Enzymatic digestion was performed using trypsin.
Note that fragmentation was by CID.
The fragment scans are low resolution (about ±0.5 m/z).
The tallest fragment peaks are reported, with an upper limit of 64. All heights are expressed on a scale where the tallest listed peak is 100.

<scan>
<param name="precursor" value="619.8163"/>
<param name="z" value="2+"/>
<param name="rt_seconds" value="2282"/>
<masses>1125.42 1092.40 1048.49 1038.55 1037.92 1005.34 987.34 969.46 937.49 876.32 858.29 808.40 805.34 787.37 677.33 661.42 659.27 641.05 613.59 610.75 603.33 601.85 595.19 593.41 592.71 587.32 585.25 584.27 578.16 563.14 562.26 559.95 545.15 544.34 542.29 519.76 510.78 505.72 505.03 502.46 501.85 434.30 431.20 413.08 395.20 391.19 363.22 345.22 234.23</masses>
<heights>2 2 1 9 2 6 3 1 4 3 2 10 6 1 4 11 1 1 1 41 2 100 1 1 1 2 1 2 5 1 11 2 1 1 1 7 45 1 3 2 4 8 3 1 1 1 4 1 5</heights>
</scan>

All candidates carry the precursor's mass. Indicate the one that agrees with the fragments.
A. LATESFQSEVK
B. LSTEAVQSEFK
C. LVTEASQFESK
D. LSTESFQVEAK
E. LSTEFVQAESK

Best fit: E
Count of matched b and y ions: 5 for A, 9 for B, 7 for C, 8 for D and 17 for E.

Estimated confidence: very high, 99%
Fragment annotation:
y2 234.23
y3 363.22
b4 431.20
y4 434.30
y9-H2O(2+) 510.78
y9(2+) 519.76
y5 562.26
y5 13C 563.14
b5 578.16
precursor-H2O(2+) 610.75
y6 661.42
b6 677.33
b7 805.34
y7 808.40
b8 876.32
y8 937.49
b9-H2O 987.34
b9 1005.34
y9 1038.55
b10 1092.40